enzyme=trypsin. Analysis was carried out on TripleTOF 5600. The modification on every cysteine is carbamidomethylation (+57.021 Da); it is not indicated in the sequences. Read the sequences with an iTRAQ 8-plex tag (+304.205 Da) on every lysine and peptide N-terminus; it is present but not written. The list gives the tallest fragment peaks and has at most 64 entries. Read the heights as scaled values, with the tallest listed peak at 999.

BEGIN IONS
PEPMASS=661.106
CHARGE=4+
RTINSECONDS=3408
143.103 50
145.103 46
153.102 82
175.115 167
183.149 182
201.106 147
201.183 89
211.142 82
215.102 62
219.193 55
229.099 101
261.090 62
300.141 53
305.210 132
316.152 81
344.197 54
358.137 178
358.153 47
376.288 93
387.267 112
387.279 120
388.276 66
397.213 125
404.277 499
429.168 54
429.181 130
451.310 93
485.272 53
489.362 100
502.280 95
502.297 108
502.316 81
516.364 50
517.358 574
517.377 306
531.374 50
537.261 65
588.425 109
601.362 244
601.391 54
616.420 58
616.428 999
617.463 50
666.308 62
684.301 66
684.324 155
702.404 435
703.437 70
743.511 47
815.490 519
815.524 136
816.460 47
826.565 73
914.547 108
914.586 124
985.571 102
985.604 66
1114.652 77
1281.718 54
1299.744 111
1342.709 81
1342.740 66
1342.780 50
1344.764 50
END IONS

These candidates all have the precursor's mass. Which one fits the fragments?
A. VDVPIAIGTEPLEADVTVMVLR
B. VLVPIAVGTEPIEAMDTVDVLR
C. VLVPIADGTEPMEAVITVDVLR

Option: C; peptide: VLVPIADGTEPMEAVITVDVLR. How many b and y ions does each candidate match? 5 for A, 8 for B and 13 for C.

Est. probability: 0.99
Peak labels: 175.115: y1, 183.149: internal PI-28, 201.106: internal PM-28, 211.142: internal PI, 215.102: internal VD, 229.099: internal PM, 261.090: internal ME, 305.210: cleaved tag, 358.137: internal EPM, 376.288: a1, 387.267: y3, 404.277: b1, 485.272: y4-17, 489.362: a2, 502.297: y4, 517.358: b2, 588.425: a3, 601.362: y5, 616.428: b3, 702.404: y6, 815.490: y7, 826.565: b5, 914.547: y8, 985.604: y9, 1114.652: y10, 1281.718: b10-18, 1299.744: b10, 1342.740: y12